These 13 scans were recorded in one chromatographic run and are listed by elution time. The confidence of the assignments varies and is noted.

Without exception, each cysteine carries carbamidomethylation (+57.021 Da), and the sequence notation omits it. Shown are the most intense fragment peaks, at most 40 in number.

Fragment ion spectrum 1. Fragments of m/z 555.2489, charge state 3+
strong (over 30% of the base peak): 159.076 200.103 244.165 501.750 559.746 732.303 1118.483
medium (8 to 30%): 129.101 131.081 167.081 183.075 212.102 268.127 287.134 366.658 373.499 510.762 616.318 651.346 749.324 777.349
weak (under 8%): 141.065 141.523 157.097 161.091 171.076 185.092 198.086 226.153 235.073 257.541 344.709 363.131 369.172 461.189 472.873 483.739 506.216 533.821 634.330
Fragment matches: 129.101 (y1-H2O), 131.081 (a2), 141.065 (b2-H2O), 157.097 (y3-H3PO4^2+), 159.076 (b2), 167.081 (PS-H2O internal), 185.092 (PS internal), 200.103 (AQ internal), 212.102 (b3-H2O), 226.153 (y2-H2O), 244.165 (y2), 287.134 (SAQ internal), 366.658 (y6^2+), 510.762 (y10-H3PO4^2+), 559.746 (y10^2+), 634.330 (y6-H3PO4), 732.303 (y6), 1118.483 (y10)
Proposed sequence: ASAQSTPSTTPHSS[Phospho]PK [moderate]; alternatively ASAQSTPSTTPHS[Phospho]SPK [very weak]

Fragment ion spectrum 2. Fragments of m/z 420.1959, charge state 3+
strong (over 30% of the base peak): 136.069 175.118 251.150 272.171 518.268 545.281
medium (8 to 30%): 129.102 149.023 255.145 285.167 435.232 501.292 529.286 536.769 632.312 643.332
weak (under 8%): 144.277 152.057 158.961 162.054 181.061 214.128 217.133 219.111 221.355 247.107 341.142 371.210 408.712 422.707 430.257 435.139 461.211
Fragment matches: 175.118 (y1), 214.128 (GR internal), 255.145 (y2-NH3), 272.171 (y2), 285.167 (b3), 435.232 (y3), 501.292 (a5), 518.268 (y4-H3PO4), 529.286 (b5), 545.281 (y9-H3PO4^2+), 632.312 (y5-H3PO4), 643.332 (b6)
Proposed sequence: AGRPFNT[Phospho]YPR [very strong]
Molecular formula: C53H80N17O17P | Mass error: +0.2 ppm

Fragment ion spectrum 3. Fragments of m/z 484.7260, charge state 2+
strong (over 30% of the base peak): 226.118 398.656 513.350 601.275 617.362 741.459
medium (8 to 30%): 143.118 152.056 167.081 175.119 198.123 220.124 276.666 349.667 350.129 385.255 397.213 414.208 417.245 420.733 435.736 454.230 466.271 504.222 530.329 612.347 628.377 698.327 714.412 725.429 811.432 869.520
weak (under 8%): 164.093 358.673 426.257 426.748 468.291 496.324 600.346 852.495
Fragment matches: 175.119 (y1), 417.245 (y3), 435.736 (parent-H3PO4^2+), 454.230 (b5-H3PO4), 530.329 (y4), 617.362 (y5), 714.412 (y6)
Proposed sequence: SS[Phospho]PSLIER [moderate]; alternatively S[Phospho]SPSLIER [very weak]

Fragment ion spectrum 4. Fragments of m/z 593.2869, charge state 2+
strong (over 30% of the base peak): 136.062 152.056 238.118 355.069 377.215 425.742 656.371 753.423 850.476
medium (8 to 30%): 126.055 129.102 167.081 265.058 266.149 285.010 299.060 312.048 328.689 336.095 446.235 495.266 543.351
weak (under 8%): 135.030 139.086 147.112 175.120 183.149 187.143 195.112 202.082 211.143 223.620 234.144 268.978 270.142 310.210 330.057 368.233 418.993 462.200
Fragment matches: 167.081 (b2-H3PO4), 175.120 (y1), 183.149 (PL-CO internal), 195.112 (PP internal), 211.143 (PL internal), 238.118 (b3-H3PO4), 265.058 (b2), 266.149 (PAP internal), 328.689 (y6^2+), 336.095 (b3), 377.215 (y7^2+), 425.742 (y8^2+), 446.235 (y4), 656.371 (y6), 753.423 (y7), 850.476 (y8)
Proposed sequence: S[Phospho]PAPPPLPSSR [very strong]
Molecular formula: C49H81N14O18P | Mass error: +0.1 ppm

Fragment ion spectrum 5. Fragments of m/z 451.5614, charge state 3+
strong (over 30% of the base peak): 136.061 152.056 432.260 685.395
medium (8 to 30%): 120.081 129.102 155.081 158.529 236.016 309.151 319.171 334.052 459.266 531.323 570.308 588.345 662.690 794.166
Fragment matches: 120.081 (immonium F), 155.081 (PG internal), 319.171 (y3), 432.260 (y4), 531.323 (y5), 588.345 (y6), 685.395 (y7)
Proposed sequence: KS[Phospho]PFQPGVLGSR [strong]
Molecular formula: C57H94N17O19P | Mass error: -1.9 ppm

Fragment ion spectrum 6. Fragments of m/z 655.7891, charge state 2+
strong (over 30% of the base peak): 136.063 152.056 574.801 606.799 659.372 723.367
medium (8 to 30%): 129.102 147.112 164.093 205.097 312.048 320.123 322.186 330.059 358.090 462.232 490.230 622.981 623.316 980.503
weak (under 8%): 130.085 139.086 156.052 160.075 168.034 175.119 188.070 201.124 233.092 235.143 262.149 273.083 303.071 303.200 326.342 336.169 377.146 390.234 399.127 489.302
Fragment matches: 129.102 (y1-H2O), 130.085 (y1-NH3), 147.112 (y1), 233.092 (b2-H3PO4), 303.071 (a2), 303.200 (y3), 320.123 (b3-H3PO4), 377.146 (b4-H3PO4), 390.234 (y4), 489.302 (y5), 490.230 (b5-H3PO4), 606.799 (parent-H3PO4^2+), 659.372 (y7-CH4SO), 723.367 (y7), 980.503 (y10)
Proposed sequence: S[Phospho]YSGLSM[Oxidation]VSGVK [very strong]
Molecular formula: C52H88N13O22PS | Mass error: +0.9 ppm

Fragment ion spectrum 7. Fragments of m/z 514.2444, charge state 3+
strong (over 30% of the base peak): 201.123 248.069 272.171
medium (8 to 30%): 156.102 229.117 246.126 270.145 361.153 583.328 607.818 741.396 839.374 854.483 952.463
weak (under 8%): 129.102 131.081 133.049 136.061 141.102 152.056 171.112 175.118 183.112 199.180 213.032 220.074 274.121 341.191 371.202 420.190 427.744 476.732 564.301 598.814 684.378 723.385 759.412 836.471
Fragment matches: 171.112 (LG internal), 175.118 (y1), 201.123 (a2), 220.074 (SC-CO internal), 229.117 (b2), 246.126 (CI-CO internal), 248.069 (SC internal), 272.171 (y2), 274.121 (CI internal), 341.191 (y3-H3PO4), 361.153 (ISC internal), 371.202 (y8-H3PO4^2+), 420.190 (y8^2+), 427.744 (y9-H3PO4^2+), 476.732 (y9^2+), 564.301 (y11-H3PO4^2+), 583.328 (y6-H3PO4), 607.818 (y12-H3PO4^2+), 684.378 (y7-H3PO4), 741.396 (y8-H3PO4), 839.374 (y8), 854.483 (y9-H3PO4), 952.463 (y9)
Proposed sequence: DISCILGTGGKS[Phospho]PR [very strong]
Molecular formula: C60H106N19O24PS | Mass error: -0.2 ppm

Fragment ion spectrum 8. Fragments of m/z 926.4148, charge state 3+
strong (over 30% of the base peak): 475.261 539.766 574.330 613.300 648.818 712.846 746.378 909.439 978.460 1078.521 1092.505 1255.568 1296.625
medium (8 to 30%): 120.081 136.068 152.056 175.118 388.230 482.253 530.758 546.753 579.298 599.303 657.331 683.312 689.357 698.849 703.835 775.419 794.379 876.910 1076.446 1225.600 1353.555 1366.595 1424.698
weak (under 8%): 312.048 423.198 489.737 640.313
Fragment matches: 120.081 (immonium F), 175.118 (y1), 388.230 (y4), 423.198 (b4), 475.261 (y5), 482.253 (b9^2+), 489.737 (y10-H3PO4^2+), 530.758 (b10-H2O^2+), 539.766 (b10^2+), 546.753 (y11-H3PO4^2+), 574.330 (y6), 579.298 (b5), 613.300 (b11^2+), 648.818 (b12^2+), 689.357 (y7), 712.846 (b13^2+), 746.378 (y8), 775.419 (b7), 794.379 (b14^2+), 909.439 (y9), 978.460 (y10-H3PO4), 1076.446 (y10), 1078.521 (b10), 1092.505 (y11-H3PO4), 1225.600 (b11), 1255.568 (y12-H3PO4), 1296.625 (b12), 1353.555 (y12), 1424.698 (b13)
Proposed sequence: N[Deamidated]GLHRPVSTDFAQYNS[Phospho]YGDVSGGVR [strong]
Molecular formula: C116H174N35O43P | Mass error: -0.6 ppm

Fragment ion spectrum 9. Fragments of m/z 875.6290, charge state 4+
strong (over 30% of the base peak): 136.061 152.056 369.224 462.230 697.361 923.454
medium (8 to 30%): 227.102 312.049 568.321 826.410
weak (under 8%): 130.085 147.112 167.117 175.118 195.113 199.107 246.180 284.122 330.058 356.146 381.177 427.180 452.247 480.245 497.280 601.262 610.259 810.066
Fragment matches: 167.117 (PP-CO internal), 175.118 (y1), 195.113 (PP internal), 199.107 (EP-CO internal), 227.102 (EP internal), 284.122 (PEG internal), 356.146 (PEE internal), 369.224 (y3), 381.177 (GPPE internal), 427.180 (PEEA internal), 462.230 (y8^2+), 480.245 (PPEGV internal), 497.280 (y4), 568.321 (y5), 697.361 (y6), 826.410 (y7), 923.454 (y8)
Proposed sequence: GTEPS[Phospho]PGGT[Phospho]PQPSRPVS[Phospho]PAGPPEGVPEEAQPPR [very weak]; alternatively GTEPS[Phospho]PGGTPQPS[Phospho]RPVS[Phospho]PAGPPEGVPEEAQPPR [very weak]; alternatively GT[Phospho]EPS[Phospho]PGGTPQPSRPVS[Phospho]PAGPPEGVPEEAQPPR [very weak]

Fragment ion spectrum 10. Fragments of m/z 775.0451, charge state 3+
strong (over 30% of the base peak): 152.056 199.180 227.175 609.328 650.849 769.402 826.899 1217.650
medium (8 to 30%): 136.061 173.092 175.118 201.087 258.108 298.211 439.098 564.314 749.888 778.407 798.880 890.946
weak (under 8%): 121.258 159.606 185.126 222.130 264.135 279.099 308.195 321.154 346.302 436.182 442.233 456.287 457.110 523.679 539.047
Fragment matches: 173.092 (AE-CO internal), 175.118 (y1), 185.126 (IA internal), 199.180 (a2), 201.087 (AE internal), 227.175 (b2), 258.108 (AEG internal), 298.211 (b3), 564.314 (y4), 609.328 (y10^2+), 650.849 (y11-H2O^2+), 778.407 (y14-H3PO4^2+), 798.880 (y13^2+), 1217.650 (y10)
Proposed sequence: IIAEGAN[Deamidated]GPT[Phospho]TPEADKIFLER [strong]; alternatively IIAEGANGPTT[Phospho]PEADKIFLER isolated at M+1 [very weak]
Molecular formula: C99H160N25O37P | Mass error: -0.4 ppm

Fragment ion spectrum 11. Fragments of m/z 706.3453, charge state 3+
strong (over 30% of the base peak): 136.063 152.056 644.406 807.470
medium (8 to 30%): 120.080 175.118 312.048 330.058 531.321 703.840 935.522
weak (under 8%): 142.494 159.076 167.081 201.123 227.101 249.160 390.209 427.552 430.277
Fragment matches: 175.118 (y1), 430.277 (y4), 531.321 (y5), 644.406 (y6), 807.470 (y7), 935.522 (y8)
Proposed sequence: GALRAS[Phospho]GEMASAQYITAALR [weak]; alternatively GALRASGEMAS[Phospho]AQYITAALR [weak]

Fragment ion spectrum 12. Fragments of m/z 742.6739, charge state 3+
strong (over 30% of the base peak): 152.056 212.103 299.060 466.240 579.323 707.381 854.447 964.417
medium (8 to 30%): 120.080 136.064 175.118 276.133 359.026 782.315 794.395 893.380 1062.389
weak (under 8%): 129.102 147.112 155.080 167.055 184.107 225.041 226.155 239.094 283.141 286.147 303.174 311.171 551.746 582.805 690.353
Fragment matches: 120.080 (immonium F), 175.118 (y1), 184.107 (PN-CO internal), 212.103 (PN internal), 276.133 (FQ internal), 283.141 (APN internal), 286.147 (y2-NH3), 303.174 (y2), 311.171 (PNV internal), 466.240 (y3), 579.323 (y4), 582.805 (y9^2+), 690.353 (y5-NH3), 707.381 (y5), 854.447 (y6), 893.380 (b8-H3PO4), 964.417 (b9-H3PO4), 1062.389 (b9)
Proposed sequence: S[Phospho]LPSHMEEAPNVFQLYQR [weak]; alternatively SLPS[Phospho]HMEEAPNVFQLYQR [very weak]

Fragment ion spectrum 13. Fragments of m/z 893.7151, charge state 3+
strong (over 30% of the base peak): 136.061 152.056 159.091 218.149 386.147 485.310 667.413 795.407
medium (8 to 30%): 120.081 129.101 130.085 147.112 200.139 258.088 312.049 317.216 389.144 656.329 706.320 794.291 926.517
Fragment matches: 120.081 (immonium F), 129.101 (y1-H2O), 130.085 (y1-NH3), 147.112 (y1), 159.091 (immonium W), 200.139 (y2-H2O), 218.149 (y2), 258.088 (PC internal), 317.216 (y3), 386.147 (PCQ internal), 389.144 (WSD internal), 485.310 (y5), 656.329 (y12-H3PO4^2+), 667.413 (y7-H3PO4), 706.320 (b6), 926.517 (y9-H3PO4)
Proposed sequence: GFWSDICSTDTPCQMQLS[Phospho]PAVAK [strong]
Molecular formula: C111H172N29O40PS3 | Mass error: +0.7 ppm

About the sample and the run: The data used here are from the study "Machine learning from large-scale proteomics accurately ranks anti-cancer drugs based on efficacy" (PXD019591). Species: Homo sapiens. Experimental condition: material: cancer cell line. Digestion enzyme: trypsin. Measurements were performed with Q Exactive Plus as the instrument.